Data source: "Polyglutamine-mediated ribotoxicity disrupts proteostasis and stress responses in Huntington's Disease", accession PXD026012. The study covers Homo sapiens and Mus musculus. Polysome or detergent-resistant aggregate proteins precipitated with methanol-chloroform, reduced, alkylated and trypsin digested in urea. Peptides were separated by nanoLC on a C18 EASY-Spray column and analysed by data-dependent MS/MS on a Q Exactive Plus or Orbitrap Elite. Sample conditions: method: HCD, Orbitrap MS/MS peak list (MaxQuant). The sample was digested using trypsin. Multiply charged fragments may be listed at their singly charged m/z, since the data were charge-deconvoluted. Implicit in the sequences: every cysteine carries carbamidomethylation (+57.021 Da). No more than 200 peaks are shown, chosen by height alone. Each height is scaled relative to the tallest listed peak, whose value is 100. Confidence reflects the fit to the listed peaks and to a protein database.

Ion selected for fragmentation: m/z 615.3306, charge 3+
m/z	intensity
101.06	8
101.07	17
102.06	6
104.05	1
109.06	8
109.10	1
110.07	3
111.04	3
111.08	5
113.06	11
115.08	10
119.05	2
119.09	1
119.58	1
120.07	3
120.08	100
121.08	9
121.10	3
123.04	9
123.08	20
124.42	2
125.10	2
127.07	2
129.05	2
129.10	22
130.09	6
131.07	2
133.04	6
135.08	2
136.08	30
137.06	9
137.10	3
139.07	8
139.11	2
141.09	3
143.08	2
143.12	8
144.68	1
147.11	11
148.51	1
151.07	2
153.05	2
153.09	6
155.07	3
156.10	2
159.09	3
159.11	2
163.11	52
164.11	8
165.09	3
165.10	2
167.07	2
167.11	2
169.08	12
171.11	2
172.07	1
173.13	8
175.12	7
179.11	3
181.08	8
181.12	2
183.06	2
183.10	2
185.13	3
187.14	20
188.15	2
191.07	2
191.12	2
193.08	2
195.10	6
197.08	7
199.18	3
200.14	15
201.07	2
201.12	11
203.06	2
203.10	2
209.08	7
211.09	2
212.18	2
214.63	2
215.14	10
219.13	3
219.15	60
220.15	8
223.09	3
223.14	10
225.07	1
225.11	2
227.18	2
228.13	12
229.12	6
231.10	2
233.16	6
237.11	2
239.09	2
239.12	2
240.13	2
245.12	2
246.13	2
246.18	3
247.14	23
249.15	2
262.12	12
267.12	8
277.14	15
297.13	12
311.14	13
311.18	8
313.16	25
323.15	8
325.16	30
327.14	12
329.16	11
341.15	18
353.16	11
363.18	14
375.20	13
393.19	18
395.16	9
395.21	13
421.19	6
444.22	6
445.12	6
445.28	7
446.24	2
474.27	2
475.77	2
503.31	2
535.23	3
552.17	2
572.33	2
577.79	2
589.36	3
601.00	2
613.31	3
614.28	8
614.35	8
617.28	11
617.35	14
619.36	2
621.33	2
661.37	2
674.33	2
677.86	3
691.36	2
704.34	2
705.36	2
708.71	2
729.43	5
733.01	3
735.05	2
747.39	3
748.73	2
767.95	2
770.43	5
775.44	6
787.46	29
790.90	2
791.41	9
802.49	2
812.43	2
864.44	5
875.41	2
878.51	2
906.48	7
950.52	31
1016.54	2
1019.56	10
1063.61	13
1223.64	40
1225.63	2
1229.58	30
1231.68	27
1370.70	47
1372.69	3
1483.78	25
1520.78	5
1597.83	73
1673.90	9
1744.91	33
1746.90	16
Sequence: VFNLFCLYGNIEKVK (confidence 99%)
Modifications: only the fixed ones
Mass error: -0.1 ppm
Share of listed intensity explained: 39%
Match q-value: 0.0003
Observed mass: 1842.970 Da
Stretches of unproven order: G9-I11, E12-K13
Peak annotations:
102.06	immonium E
120.08	immonium F
121.08	immonium F+i
129.10	y1-H2O
130.09	y1-NH3
133.04	immonium C(cam)
136.08	immonium Y
147.11	y1
219.15	a2
220.15	a2+i
246.18	y2
247.14	b2
375.20	internal-FNL
421.19	internal-LFC
474.27	b4
475.77	y8²⁺
503.31	y4
535.23	internal-NLFC
621.33	b5
787.46	y7
790.90	b13-H2O²⁺
864.44	y14-NH3²⁺
950.52	y8
1063.61	y9
1223.64	y10
1370.70	y11
1483.78	y12
1597.83	y13
1744.91	y14